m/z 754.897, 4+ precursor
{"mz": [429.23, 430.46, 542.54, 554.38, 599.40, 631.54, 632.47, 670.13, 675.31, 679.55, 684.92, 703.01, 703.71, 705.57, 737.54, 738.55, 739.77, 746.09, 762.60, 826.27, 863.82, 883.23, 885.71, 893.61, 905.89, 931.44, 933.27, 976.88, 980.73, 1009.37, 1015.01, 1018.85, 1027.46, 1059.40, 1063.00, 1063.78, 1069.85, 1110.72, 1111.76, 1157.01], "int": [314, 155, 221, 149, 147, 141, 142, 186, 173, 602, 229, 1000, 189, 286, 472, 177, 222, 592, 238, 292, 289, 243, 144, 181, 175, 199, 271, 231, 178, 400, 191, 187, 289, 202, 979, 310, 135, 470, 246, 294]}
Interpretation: LLESKPVQIVDVRTDEETAMGYIPNAK
Conf.: 90%
Modified residues: none | Formula: C132H218N34O44S | Matched intensity: 35% | Bonds covered: 9 of 26 | Protein match: Uncharacterized protein (NWMN_1650, A0A0H3K8U3) | Residues: 13-39 | Protein's organism: Staphylococcus aureus | Observed mass: 3015.559 Da
Peaks accounted for:
1063.00  b19^2
429.23  y4
1157.01  b21^2
1027.46  b18^2
863.82  b23^3
705.57  y6
762.60  y7
976.88  b17^2
739.77  b13^2
542.54  y5
893.61  y8
980.73  a9
554.38  b5-NH3 or b10^2
599.40  y16^3

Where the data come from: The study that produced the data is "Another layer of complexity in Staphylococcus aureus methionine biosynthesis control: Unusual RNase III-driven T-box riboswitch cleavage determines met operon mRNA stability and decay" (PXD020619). Organism(s): Staphylococcus aureus subsp. aureus str. Newman. Sample conditions: strain: Newman; material: cells; medium: chemically defined medium without methionine; treatment: methionine addition after methionine deprivation; dose: 10 mM methionine. The enzyme used for digestion was trypsin. The fragment scans are low resolution (about ±0.5 m/z).